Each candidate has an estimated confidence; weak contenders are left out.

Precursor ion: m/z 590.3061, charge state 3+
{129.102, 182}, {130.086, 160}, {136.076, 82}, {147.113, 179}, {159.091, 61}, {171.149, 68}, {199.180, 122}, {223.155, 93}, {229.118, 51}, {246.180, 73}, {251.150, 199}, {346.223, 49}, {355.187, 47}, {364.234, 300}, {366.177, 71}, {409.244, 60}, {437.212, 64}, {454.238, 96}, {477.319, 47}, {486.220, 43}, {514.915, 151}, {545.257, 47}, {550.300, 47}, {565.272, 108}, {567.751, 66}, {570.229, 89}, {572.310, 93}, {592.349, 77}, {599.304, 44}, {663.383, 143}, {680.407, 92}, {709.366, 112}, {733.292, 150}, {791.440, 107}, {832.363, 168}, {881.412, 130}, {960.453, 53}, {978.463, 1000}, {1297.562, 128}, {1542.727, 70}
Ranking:
#1 LLHLDAQPGDHYYVK (0.99)
Molecular formula: C82H121N21O23; Mass error: +1.2 ppm; Matched intensity: 82%; Backbone bonds with an ion: 12 of 14; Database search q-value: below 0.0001; From protein: PWWP domain-containing protein (SMACR_04341, A0A8S9A1I4); Protein positions: 170-184; Residues whose order the peaks leave open: G9-D10
Assigned peaks:
{129.102, 182} [y1-H2O+], {130.086, 160} [y1-NH3+], {136.076, 82} [imm(Y)], {147.113, 179} [y1+], {159.091, 61} [?], {171.149, 68} [?], {199.180, 122} [a2+], {223.155, 93} [internal-LH-CO], {229.118, 51} [internal-LD], {246.180, 73} [y2+], {251.150, 199} [internal-LH], {346.223, 49} [b3-H2O+], {355.187, 47} [y5++], {364.234, 300} [b3+], {366.177, 71} [internal-HLD], {409.244, 60} [y3+], {437.212, 64} [internal-HLDA], {454.238, 96} [?], {477.319, 47} [b4+], {486.220, 43} [?], {514.915, 151} [y13+++], {545.257, 47} [y9-NH3++], {550.300, 47} [?], {565.272, 108} [?], {567.751, 66} [?], {570.229, 89} [internal-PGDHY], {572.310, 93} [y4+], {592.349, 77} [b5+], {599.304, 44} [b11++], {663.383, 143} [b6+], {680.407, 92} [?], {709.366, 112} [y5+], {733.292, 150} [internal-PGDHYY], {791.440, 107} [b7+], {832.363, 168} [?], {881.412, 130} [y7+], {960.453, 53} [y8-H2O+], {978.463, 1000} [y8+], {1297.562, 128} [?], {1542.727, 70} [y13+]

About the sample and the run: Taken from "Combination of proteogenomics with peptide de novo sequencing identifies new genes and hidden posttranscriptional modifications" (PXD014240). In terms of species, the sample is from Sordaria macrospora. Conditions of this sample: strain: R19027 (wild type); genotype: wild type; genome: PRJNA391581; material: mycelium; time: 7 days; medium: BMM liquid medium; method: trypsin digestion, pH 8. Proteolysis: trypsin.